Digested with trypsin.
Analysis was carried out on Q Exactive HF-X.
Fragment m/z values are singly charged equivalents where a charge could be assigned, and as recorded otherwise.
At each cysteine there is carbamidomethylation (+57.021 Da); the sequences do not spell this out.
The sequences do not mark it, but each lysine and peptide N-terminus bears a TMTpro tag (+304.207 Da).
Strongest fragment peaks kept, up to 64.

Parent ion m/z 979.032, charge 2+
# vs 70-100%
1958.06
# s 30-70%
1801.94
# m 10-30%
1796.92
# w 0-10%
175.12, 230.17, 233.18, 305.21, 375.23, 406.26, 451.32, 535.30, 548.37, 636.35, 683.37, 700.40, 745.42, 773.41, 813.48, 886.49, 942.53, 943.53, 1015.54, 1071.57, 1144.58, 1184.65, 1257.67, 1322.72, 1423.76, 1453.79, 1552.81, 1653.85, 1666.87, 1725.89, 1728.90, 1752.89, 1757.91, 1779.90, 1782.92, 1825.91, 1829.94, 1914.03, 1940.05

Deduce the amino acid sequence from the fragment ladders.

The precursor's neutral mass is 1956.049 Da, given m/z 979.032 and charge 2+.

y series, C-terminal residue first, counted from water plus a proton (19.018):
y1 175.12: +156.10 = R
y3 375.23: +200.11 = a mass that would fit L/I + S, or T + V
y ion 700.40: +325.17 = residues not identified by this step
y ion 813.48: +113.08 = L/I
y ion 942.53: +129.05 = E
y ion 1071.57: +129.04 = E
y ion 1184.65: +113.08 = L/I
Delta (MH+ - last y): 772.41 = residues not identified by this step

b series from the N-terminal end, starting value H+ (1.007):
b1 406.26: +405.25 = T with the terminal +304.21
b2 535.30: +129.04 = E
b3 636.35: +101.05 = T
b4 773.41: +137.06 = H
b5 886.49: +113.08 = L/I
b6 1015.54: +129.05 = E
b7 1144.58: +129.04 = E
b8 1257.67: +113.09 = L/I
b10 1453.79: +196.12 = a mass that would fit P + V

b 1453.79 plus y 375.23 differs from the neutral mass plus two protons by 129.04 = E

Result: TETHLEEL[196.12]E[200.11]R, incomplete where a mass is shown. Each L may be isoleucine.

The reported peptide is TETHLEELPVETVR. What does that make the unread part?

196.12 Da is PV, whose residues add up to 196.121.
200.11 Da is TV, whose residues add up to 200.116.
Peptide mass: 1956.049 Da (calculated).

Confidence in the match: 0.99
Labelled peaks: b(7) 1144.58, b(8) 1257.67, y(7) 813.48, y(6) 700.40, y(10) 1184.65, y(9) 1071.57, b(4) 773.41, y(1) 175.12, b(2) 535.30, b(6) 1015.54, b(3) 636.35, b(1) 406.26, y(3) 375.23, b(5) 886.49, cleaved tag 305.21, y(8) 942.53, a(4) 745.42, b(10) 1453.79, y(6)-NH3 683.37